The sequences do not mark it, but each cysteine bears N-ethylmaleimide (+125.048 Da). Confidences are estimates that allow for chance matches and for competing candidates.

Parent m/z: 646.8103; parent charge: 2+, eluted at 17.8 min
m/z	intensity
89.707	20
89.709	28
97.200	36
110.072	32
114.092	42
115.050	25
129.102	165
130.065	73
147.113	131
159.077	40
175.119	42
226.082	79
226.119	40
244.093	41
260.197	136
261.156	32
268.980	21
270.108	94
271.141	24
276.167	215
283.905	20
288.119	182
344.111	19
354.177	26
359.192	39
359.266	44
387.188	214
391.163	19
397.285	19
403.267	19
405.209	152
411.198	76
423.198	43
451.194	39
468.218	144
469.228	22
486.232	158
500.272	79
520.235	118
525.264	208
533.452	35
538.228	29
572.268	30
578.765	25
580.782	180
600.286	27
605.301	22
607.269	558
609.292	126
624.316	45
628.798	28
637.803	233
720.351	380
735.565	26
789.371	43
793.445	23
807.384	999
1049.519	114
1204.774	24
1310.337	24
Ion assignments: y1 at 175.119, y2 at 276.167, y3 at 405.209, y4 at 520.235, y5 at 607.269, y6 at 720.351, y7 at 807.384, y8 at 1049.519, y8++ at 525.264, b2 at 244.093, b3 at 486.232, b6++ at 387.188, y7-H2O at 789.371, b2-H2O at 226.082, b3-H2O at 468.218, precursor-H2O++ at 637.803
Interpretation: ENK[GG]SLSDETR
Confidence: confident
Other contenders: none
Calculated mass: 1291.6004 Da
Matched intensity: 62%
Bond coverage: 8 of 9
From protein: Myosin-2 (myo-2, P12845)
Neutral mass: 1291.606 Da

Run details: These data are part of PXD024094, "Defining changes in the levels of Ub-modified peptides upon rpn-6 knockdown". Sample: Caenorhabditis elegans. Study of how proteasome loss changes ubiquitinated peptides in young adult Caenorhabditis elegans. Day-5 adult worms were fed control vector RNAi or rpn-6 RNAi, and diGly-modified peptides were enriched and quantified label-free. Experimental condition: material: whole worms; genotype: wild type; time: day 5 of adulthood; extract: diGly (K-ε-GG) peptide enrichment; treatment: vector RNAi (control). Enzymatic digestion was performed using trypsin. Fragment spectra were generated by HCD and measured on Q Exactive HF.